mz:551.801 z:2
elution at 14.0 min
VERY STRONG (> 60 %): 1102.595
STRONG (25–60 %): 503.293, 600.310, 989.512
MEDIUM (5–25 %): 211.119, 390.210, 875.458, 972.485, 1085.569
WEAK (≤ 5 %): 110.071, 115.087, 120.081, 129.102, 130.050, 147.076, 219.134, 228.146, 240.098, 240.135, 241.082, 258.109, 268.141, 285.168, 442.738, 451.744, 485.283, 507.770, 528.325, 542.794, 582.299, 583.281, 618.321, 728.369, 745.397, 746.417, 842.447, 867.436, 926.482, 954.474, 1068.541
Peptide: AREKDQRSL
Match confidence: 99%
Modified residues: none
Molecular formula: C44H79N17O16
Theoretical neutral mass: 1101.5891 Da
From protein: DCN1-like protein 4 (DCUN1D4, Q92564)
Location: 204-212
Organism: Homo sapiens
Measured neutral mass: 1101.587 Da
Order not shown by the fragments: A1-R2, S8-L9
Fragment annotation: prec 1102.595; b5 600.310; y4 503.293; b2-NH3 211.119; y7 875.458; b5-NH3 583.281; b4 485.283; b7²⁺ 442.738; y5 618.321; b7-NH3 867.436; y6 746.417; b8-NH3 954.474; b2 228.146; b5-H2O 582.299; y8-NH3²⁺ 507.770; prec-H2O²⁺ 542.794; y2 219.134; b6 728.369

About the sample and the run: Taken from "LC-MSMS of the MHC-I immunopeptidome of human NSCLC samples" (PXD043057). The analysed material came from Homo sapiens. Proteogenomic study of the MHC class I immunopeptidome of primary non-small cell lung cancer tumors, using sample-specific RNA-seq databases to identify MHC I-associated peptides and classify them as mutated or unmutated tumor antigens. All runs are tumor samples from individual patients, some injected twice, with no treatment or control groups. Sample details: material: lung tumor tissue; clinical group: non-small cell lung carcinoma; extract: MHC class I immunoprecipitation (W6/32), eluted peptides. No protease step here; the peptides were measured undigested. Spectra from orbitrap.